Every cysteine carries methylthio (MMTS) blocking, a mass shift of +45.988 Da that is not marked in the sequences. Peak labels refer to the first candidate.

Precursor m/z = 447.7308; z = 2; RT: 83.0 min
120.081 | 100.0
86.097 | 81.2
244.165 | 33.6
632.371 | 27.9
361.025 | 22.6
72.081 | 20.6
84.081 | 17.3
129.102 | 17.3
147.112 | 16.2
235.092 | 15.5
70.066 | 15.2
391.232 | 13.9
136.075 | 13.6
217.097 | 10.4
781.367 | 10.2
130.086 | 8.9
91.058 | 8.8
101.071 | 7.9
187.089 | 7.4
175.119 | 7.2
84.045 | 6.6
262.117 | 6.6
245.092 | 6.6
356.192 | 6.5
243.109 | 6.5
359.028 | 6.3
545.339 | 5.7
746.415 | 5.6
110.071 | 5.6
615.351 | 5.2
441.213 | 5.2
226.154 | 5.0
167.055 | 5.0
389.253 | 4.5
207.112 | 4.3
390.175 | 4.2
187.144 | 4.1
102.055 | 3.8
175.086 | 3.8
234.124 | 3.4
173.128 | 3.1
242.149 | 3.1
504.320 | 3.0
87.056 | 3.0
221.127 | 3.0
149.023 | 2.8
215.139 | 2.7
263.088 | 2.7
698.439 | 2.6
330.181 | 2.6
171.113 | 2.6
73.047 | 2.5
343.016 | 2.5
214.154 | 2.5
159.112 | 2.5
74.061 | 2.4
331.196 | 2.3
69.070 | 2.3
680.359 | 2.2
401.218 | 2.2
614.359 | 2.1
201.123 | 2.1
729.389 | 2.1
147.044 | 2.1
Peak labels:
* 175.119 = y1
* 389.253 = y3
* 545.339 = y5
* 632.371 = y6
* 781.367 = y7
* 263.088 = b2
* 614.359 = y6-H2O
* 235.092 = a2
* 72.081 = imm. V
* 74.061 = imm. T
* 86.097 = imm. L/I
Proposed peptides:
  LCSGVTIR, probability 99%
Mods: only the fixed ones
Calculated monoisotopic mass: 893.4463 Da
Explained intensity: 29%
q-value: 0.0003
Source protein: Small ribosomal subunit protein uS8m (MRPS8, Q03799)
Position in protein: 109-116
Protein's organism: Saccharomyces cerevisiae
Measured neutral mass: 893.447 Da
Order not shown by the fragments: G4-V5, T6-I7
Apparently also in the isolation window: FNQIFPK, charge 2, m/z 447.25; its peaks: y1 147.112, y2 244.165, b2 262.117, b3 390.175, y3 391.232, y4 504.320, y6 746.415

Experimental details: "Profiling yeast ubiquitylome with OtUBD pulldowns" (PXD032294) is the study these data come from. Sample from Saccharomyces cerevisiae. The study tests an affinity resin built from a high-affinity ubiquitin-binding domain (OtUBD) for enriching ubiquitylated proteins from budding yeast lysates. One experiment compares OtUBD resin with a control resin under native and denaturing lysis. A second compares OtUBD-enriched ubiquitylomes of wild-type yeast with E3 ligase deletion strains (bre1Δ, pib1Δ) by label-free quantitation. The sample: material: whole cell lysate, affinity pulldown eluate; medium: YPD; time: mid-exponential phase. The sample was digested using trypsin. Acquisition instrument: Q Exactive.